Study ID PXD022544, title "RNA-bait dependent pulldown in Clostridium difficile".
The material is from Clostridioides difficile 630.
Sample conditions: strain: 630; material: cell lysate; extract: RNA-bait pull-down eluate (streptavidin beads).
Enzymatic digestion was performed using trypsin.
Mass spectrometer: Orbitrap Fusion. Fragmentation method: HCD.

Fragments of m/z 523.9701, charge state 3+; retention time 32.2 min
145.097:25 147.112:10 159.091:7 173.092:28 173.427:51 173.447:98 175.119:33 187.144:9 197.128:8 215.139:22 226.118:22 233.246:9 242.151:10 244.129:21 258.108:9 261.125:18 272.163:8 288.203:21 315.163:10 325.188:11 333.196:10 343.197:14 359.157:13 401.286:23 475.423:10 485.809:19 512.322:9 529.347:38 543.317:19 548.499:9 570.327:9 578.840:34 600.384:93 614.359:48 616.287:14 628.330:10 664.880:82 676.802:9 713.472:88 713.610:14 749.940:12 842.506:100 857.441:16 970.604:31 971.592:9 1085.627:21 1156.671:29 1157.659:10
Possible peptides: {"AGITAADKEIAQLLR": 0.99}
Calculated monoisotopic mass: 1568.8886 Da
Error: -0.1 ppm
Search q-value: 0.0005
Source protein: GTPase Der (der, Q182W6)
Taxon: Clostridioides difficile
Matched peaks:
m/z 842.506: y7
m/z 600.384: y5
m/z 713.472: y6
m/z 664.880: y12++
m/z 614.359: y11++
m/z 529.347: y4
m/z 578.840: y10++
m/z 175.119: y1
m/z 970.604: y8
m/z 1156.671: y10
m/z 173.092: int(TA)
m/z 145.097: int(TA-CO)
m/z 401.286: y3
m/z 215.139: int(IT)
m/z 244.129: int(DK)
m/z 288.203: y2
m/z 1085.627: y9
m/z 485.809: y8++
m/z 543.317: y9++
m/z 857.441: b9
m/z 343.197: b4
m/z 359.157: int(TAAD)
m/z 749.940: y14++
m/z 325.188: b4-H2O
m/z 242.151: b3
m/z 512.322: y4-NH3
m/z 570.327: y10-NH3++
m/z 187.144: int(IT-CO)
m/z 258.108: int(AAD)
m/z 272.163: int(GIT)
m/z 197.128: int(IT-H2O)